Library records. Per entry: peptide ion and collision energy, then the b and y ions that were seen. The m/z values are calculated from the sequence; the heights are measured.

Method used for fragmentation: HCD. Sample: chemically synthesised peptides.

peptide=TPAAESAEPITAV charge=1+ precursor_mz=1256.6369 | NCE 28
757.336   100.0 b8 | 500.308   44.2 y5 | 628.294   23.5 b7
470.225   19.2 b5 | 967.473   17.4 b10 | 557.257   11.6 b6
341.182   9.2 b4 | 854.389   8.8 b9 | 1139.558   8.4 b12
1068.521   7.5 b11 | 629.350   6.0 y6 | 290.171   5.6 y3
270.145   3.8 b3 | 199.108   1.8 b2 | 787.420   1.7 y8
916.462   1.0 y9 | 1155.589   0.8 y12 | 700.388   0.8 y7
987.499   0.8 y10 | 403.255   0.6 y4

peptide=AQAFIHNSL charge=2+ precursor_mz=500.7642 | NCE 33
200.103   100.0 b2 | 470.236   80.6 y4 | 801.425   50.5 y7
110.071   29.9 imm H | 271.140   23.0 b3 | 730.388   17.2 y6
219.134   8.8 y2 | 132.102   6.9 y1 | 333.177   5.7 y3
365.698   1.9 y6(2+) | 869.426   0.8 b8 | 531.293   0.5 b5

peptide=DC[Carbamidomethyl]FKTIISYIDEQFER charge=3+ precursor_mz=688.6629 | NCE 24
823.358   100.0 y6 | 936.442   35.4 y7 | 1128.539   24.0 b9
708.331   22.3 y5 | 878.444   17.6 b7 | 965.476   16.3 b8
765.360   16.1 b6 | 579.289   16.0 y4 | 468.725   15.0 y7(2+)
451.230   14.4 y3 | 1186.537   9.6 y9 | 175.119   8.2 y1
564.773   8.1 b9(2+) | 550.256   7.9 y8(2+) | 304.162   7.7 y2
483.242   7.5 b8(2+) | 276.065   7.1 b2 | 1099.505   6.9 y8
621.315   4.8 b10(2+) | 593.772   3.9 y9(2+) | 412.183   3.4 y6(2+)
678.829   3.4 b11(2+) | 894.962   3.2 y14(2+) | 652.276   2.5 b5
1241.623   2.1 b10 | 423.133   2.0 b3 | 439.726   1.8 b7(2+)
880.914   1.5 b14(2+) | 743.350   1.4 b12(2+) | 1356.650   1.4 b11
650.314   1.2 y10(2+) | 354.669   1.2 y5(2+) | 383.184   1.0 b6(2+)
821.428   0.8 y13(2+) | 290.148   0.7 y4(2+) | 1485.693   0.5 b12

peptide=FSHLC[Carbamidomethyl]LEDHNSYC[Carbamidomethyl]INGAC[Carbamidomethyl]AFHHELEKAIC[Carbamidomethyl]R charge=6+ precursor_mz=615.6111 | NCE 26
638.302   100.0 y16(3+) | 600.287   92.9 y15(3+) | 670.788   52.5 b11(2+)
832.335   43.0 b13(2+) | 557.601   41.3 y13(3+) | 752.320   36.5 b12(2+)
627.272   29.8 b10(2+) | 835.898   19.2 y13(2+) | 581.280   17.3 y14(3+)
646.830   15.4 y10(2+) | 755.883   14.8 y12(2+) | 720.364   13.8 y11(2+)
675.996   13.6 y17(3+) | 578.301   13.5 y9(2+) | 519.271   11.5 y4
729.340   9.8 y18(3+) | 504.258   7.3 y12(3+) | 372.167   6.9 b3
447.528   6.7 b11(3+) | 899.927   5.1 y15(2+) | 448.234   5.0 y3
445.250   4.5 y7(2+) | 509.771   4.3 y8(2+) | 649.942   4.3 b16(3+)
485.251   4.2 b4 | 324.187   4.0 y5(2+) | 570.251   3.9 b9(2+)
776.408   3.8 y6 | 871.417   3.8 y14(2+) | 335.150   3.4 y2
888.877   3.4 b14(2+) | 645.281   3.2 b5 | 956.949   3.0 y16(2+)
555.226   2.9 b13(3+) | 385.869   2.3 y9(3+) | 175.119   2.2 y1
758.365   2.2 b6 | 388.708   2.0 y6(2+) | 480.579   1.9 y11(3+)
418.517   1.8 b10(3+) | 501.882   1.8 b12(3+) | 1018.535   1.5 y8
1002.435   1.4 b8 | 887.408   1.4 b7 | 1155.594   1.4 y9
260.139   1.0 y4(2+) | 444.208   0.9 b7(2+) | 431.556   0.9 y10(3+)
974.409   0.9 b16(2+) | 845.353   0.9 b21(3+) | 235.108   0.9 b2
1503.632   0.8 b12 | 1139.494   0.8 b9 | 323.144   0.5 b5(2+)